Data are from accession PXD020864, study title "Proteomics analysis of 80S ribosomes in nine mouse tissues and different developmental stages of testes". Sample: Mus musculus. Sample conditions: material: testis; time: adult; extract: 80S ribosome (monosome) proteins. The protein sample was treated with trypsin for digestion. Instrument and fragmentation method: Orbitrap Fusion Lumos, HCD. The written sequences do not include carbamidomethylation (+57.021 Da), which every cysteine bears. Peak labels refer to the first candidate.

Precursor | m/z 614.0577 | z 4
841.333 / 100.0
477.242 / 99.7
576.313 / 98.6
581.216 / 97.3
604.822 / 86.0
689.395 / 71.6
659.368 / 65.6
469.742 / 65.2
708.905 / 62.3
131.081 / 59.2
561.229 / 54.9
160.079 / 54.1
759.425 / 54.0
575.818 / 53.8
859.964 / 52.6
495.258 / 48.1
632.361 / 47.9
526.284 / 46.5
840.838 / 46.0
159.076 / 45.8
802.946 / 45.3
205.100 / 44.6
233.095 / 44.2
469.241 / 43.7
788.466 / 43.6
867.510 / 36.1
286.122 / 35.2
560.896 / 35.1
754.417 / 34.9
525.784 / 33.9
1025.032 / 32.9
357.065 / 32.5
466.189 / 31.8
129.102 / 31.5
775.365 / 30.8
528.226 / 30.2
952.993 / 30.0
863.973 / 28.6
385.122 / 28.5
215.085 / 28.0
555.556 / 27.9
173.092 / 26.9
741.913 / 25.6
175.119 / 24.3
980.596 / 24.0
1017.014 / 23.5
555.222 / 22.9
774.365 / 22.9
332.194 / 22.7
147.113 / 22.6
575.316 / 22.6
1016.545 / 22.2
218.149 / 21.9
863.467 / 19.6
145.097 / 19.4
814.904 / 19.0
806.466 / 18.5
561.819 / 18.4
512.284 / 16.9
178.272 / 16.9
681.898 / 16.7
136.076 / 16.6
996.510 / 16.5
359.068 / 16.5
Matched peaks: 659.368 [y12++], 708.905 [y13++], 759.425 [y14++], 859.964 [y16++], 802.946 [y15++], 205.100 [a2+], 233.095 [b2+], 867.510 [y8+], 286.122 [b3-H2O+], 754.417 [y7+], 1025.032 [y20++], 129.102 [y1-H2O+], 952.993 [y18++], 215.085 [b2-H2O+], 980.596 [y9+], 147.113 [y1+], 996.510 [y19++]
Rank 1: MTATGSGENSTVAEHLIAQHSAIK, confident
Theoretical neutral mass: 2452.2016 Da | Precursor error: +0.0 ppm | Source protein: COP9 signalosome complex subunit 6 (Cops6, O88545) | Organism: Mus musculus
Probably co-isolated: LDKSQIHDIVLVGGSTR, 3+, precursor 613.34. Ions: 175.119 [y1+], 477.242 [y5+], 576.313 [y6+], 689.395 [y7+], 788.466 [y8+]